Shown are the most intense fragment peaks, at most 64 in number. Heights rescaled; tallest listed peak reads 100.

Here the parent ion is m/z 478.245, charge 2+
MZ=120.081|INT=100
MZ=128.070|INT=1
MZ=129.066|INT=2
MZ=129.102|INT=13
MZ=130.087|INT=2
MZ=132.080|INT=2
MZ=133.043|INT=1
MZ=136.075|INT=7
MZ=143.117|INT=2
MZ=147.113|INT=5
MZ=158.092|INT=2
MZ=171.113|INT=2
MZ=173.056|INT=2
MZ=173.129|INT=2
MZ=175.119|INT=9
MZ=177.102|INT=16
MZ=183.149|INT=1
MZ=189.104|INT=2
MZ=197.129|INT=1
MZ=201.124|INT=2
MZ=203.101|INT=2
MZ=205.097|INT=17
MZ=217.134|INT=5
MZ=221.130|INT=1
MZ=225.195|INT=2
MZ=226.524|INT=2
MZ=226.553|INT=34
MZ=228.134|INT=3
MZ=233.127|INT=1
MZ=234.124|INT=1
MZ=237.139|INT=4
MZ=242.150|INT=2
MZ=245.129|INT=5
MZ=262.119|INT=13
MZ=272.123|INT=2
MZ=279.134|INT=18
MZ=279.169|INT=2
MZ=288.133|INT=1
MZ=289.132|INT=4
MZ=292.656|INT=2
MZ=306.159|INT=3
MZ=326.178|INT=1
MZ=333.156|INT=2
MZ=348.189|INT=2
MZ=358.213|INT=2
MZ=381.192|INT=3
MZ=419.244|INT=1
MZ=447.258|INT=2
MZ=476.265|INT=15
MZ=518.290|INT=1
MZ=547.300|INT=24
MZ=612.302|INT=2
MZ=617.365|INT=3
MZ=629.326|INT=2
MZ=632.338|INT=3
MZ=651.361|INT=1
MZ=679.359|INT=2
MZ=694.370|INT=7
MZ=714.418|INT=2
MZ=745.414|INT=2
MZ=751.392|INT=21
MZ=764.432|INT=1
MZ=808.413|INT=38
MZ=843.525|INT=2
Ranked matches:
1. FGGFAGLMR (near certain, 99%)
Modifications: none | Formula: C44H66N12O10S | Bond coverage: 8 of 8 | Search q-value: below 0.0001 | Species: Fervidobacterium pennivorans | Measured neutral mass: 954.475 Da | Residues the ladder does not order: none
Interpreted peaks: 120.081 -> imm(F), 129.066 -> int. AG, 143.117 -> int. GL-CO, 158.092 -> y1-NH3+, 171.113 -> int. GL, 175.119 -> y1+, 177.102 -> a2+, 205.097 -> b2+, 234.124 -> a3+, 242.150 -> int. AGL, 245.129 -> int. LM, 262.119 -> b3+, 289.132 -> y2-NH3+, 306.159 -> y2+, 333.156 -> int. GGFA, 419.244 -> y3+, 476.265 -> y4+, 547.300 -> y5+, 694.370 -> y6+, 751.392 -> y7+, 808.413 -> y8+

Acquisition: The sample originates from Fervidobacterium pennivorans DSM 9078. Experimental condition: strain: DSM 9078; genome: CP003260. Enzymatic digestion was performed using trypsin. Instrument used: Orbitrap Exploris 480.